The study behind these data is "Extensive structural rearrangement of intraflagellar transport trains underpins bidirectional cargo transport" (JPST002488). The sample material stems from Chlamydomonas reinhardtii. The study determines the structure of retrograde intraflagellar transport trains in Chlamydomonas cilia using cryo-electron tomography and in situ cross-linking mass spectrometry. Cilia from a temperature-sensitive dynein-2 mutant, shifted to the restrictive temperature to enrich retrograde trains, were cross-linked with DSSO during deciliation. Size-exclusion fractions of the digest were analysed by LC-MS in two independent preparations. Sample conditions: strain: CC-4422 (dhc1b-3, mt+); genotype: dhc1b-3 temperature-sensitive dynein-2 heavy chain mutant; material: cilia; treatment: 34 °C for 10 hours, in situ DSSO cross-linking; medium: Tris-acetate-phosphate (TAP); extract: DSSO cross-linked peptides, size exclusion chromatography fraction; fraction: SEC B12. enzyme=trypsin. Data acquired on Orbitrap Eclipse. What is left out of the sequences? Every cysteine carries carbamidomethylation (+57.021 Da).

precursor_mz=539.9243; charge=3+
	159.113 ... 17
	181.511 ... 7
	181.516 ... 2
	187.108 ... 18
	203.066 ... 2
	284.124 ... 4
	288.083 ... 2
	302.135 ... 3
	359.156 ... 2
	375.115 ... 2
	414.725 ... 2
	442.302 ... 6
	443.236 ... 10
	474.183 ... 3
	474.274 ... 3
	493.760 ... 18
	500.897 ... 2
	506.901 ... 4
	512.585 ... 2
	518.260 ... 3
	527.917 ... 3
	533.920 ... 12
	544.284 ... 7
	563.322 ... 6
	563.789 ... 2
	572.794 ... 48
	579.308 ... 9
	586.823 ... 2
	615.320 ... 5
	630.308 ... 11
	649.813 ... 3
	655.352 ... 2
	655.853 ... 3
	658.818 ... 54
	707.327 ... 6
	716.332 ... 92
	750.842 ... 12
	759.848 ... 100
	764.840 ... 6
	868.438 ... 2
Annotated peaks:
y7: 615.320
y9^2 +GR: 414.725
y10^2 +G: 443.236
y11^2 +T: 493.760
y12^2 +T: 544.284
y13^2 +G: 572.794
y14^2 +D: 630.308
y15^2 +G: 658.818
y16^2 +D: 716.332
y17^2 +S: 759.848
y17^3: 506.901
b2 +VS: 187.108
b3 +D: 302.135
b4 +G: 359.156
b5 +D: 474.183
y10-17: 868.438
y13-18^2: 563.789
y15-18^2: 649.813
y16-18^2: 707.327
y17-18^2: 750.842
b3-18: 284.124
a2: 159.113
precursor-18^3: 533.920
internal SD: 203.066
internal DGD: 288.083
internal SDGD: 375.115
Leading candidate: VSDGDGTTGGRPSAAGGR
Certainty: 99%
Modifications: none | Explained intensity: 89% | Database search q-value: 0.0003 | Organism: Chlamydomonas reinhardtii | Neutral mass: 1616.751 Da